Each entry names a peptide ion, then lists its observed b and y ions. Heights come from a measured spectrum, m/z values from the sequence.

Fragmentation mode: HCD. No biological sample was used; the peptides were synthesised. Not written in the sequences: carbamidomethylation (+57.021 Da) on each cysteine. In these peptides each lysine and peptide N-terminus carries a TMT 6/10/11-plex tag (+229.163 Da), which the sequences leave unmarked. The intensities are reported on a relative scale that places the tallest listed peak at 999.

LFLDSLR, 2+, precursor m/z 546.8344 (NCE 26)
175.12  260 y1
288.20  20 y2
343.25  110 b1
375.24  999 y3
490.32  50 b2
603.41  40 b3
718.43  999 b4
750.41  130 y6
805.47  180 b5
918.55  190 b6

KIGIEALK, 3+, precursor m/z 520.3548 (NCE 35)
245.18  30 y2^2
294.22  360 b1^2
350.76  320 b2^2
376.28  529 y1
379.27  559 b3^2
435.81  500 b4^2
489.36  320 y2
500.33  999 b5^2
535.85  529 b6^2
560.40  400 y3
587.43  60 b1
592.39  210 b7^2
689.44  260 y4
757.53  30 b3
802.52  60 y5
859.55  140 y6
870.62  30 b4
972.63  80 y7
999.66  30 b5
1070.70  40 b6
1183.78  20 b7

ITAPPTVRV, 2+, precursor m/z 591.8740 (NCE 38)
118.09  10 y1
274.19  80 y2
334.71  10 y6^2
343.25  529 b1
373.26  40 y3
444.30  360 b2
474.30  10 y4
515.34  999 b3
533.33  300 b8^2
571.36  60 y5
612.39  80 b4
668.41  370 y6
739.45  160 y7
810.49  220 b6
840.49  569 y8
909.56  70 b7